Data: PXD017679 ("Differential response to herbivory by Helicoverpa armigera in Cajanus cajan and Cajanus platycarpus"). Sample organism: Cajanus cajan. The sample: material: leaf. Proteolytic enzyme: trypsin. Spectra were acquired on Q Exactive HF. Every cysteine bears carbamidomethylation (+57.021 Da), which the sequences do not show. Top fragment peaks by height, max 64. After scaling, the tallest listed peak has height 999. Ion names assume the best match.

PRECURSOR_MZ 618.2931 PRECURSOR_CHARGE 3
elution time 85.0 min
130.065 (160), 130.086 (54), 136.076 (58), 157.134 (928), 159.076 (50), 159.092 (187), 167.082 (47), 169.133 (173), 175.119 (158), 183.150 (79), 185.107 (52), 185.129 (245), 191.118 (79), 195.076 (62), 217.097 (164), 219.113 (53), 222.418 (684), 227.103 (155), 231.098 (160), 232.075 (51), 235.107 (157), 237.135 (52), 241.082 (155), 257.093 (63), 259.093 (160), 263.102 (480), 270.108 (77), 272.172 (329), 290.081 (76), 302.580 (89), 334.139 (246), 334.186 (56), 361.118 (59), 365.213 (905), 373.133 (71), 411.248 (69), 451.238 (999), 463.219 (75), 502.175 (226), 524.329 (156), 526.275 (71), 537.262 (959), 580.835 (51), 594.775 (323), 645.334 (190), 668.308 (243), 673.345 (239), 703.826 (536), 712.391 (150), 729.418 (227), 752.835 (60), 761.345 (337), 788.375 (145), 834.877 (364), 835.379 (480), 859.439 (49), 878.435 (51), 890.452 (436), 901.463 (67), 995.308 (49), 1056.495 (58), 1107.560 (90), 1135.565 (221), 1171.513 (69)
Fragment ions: 175.119: y1 +R, 272.172: y2 +P, 729.418: y6, 365.213: y6(2+), 901.463: y8 +GD, 451.238: y8(2+), 537.262: y10(2+) +GD, 594.775: y11(2+) +D, 668.308: y12(2+) +F, 703.826: y13(2+) +A, 761.345: y14(2+) +D, 834.877: y15(2+) +F, 185.129: b2 +AI, 411.248: y3-NH3, 524.329: y4-NH3, 712.391: y6-NH3, 1056.495: y10-NH3, 1171.513: y11-NH3, 752.835: y14-NH3(2+), 157.134: a2, 191.118: internal AF-CO, 219.113: internal AF, 235.107: internal FD-CO, 263.102: internal FD, 334.139: internal FDA, 361.118: internal GDGM, 835.379: y15(2+) iso1
Candidate: AIFDAFDGDGDGMLRPR (0.99)
Modified residues: none
Theoretical neutral mass: 1851.8574 Da
Error: +0.0 ppm
Bond coverage: 10 of 16
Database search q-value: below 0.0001
Protein: Mitochondrial Rho GTPase (KK1_007015, A0A151U4Y6)
Observed mass: 1851.857 Da
Order not fixed by the main ion series: A1-I2, G8-D9, G10-D11, G12-R15